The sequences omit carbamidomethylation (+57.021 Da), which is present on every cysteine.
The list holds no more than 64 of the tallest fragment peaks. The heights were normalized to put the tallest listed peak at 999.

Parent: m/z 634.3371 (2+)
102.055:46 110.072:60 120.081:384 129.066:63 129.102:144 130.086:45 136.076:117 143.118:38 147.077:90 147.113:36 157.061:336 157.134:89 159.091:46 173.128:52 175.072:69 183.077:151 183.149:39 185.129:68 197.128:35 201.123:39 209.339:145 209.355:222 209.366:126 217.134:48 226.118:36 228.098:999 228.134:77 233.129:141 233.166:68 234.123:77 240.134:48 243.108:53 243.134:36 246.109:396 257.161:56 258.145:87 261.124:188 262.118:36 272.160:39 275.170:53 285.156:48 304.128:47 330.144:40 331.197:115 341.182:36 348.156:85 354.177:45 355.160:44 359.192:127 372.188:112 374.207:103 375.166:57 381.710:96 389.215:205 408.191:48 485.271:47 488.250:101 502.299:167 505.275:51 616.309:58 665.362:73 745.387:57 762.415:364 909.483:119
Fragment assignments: 147.113: y1 +K, 275.170: y2 +Q, 389.215: y3 +N, 502.299: y4 +L, 665.362: y5 +Y, 762.415: y6 +P, 381.710: y6++, 909.483: y7 +F, 175.072: b2 +SS, 246.109: b3 +A, 359.192: b4 +L, 129.102: y1-H2O, 130.086: y1-NH3, 257.161: y2-H2O, 258.145: y2-NH3, 372.188: y3-NH3, 485.271: y4-NH3, 745.387: y6-NH3, 157.061: b2-H2O, 228.098: b3-H2O, 341.182: b4-H2O, 488.250: b5-H2O, 147.077: a2, 331.197: a4, 157.134: AL-CO internal, 185.129: AL internal, 228.134: LN internal, 233.129: PY-CO internal, 243.108: NQ internal, 261.124: PY internal, 272.160: SAL internal, 374.207: PYL internal, 408.191: FPY internal, 616.309: PYLNQ internal, 120.081: F immonium, 136.076: Y immonium
ID: SSALFPYLNQK (0.99)
Mods: none; Elemental formula: C59H90N14O17; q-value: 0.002; Precursor neutral mass: 1266.660 Da

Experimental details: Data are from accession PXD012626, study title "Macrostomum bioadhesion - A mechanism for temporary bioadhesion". The sample is from Macrostomum lignano. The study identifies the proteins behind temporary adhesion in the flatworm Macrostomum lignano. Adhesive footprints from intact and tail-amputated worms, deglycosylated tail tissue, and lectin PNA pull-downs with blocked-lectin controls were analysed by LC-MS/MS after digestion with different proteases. The sample: strain: DV1. Protease: trypsin. Instrument: Q Exactive (fragmentation by HCD).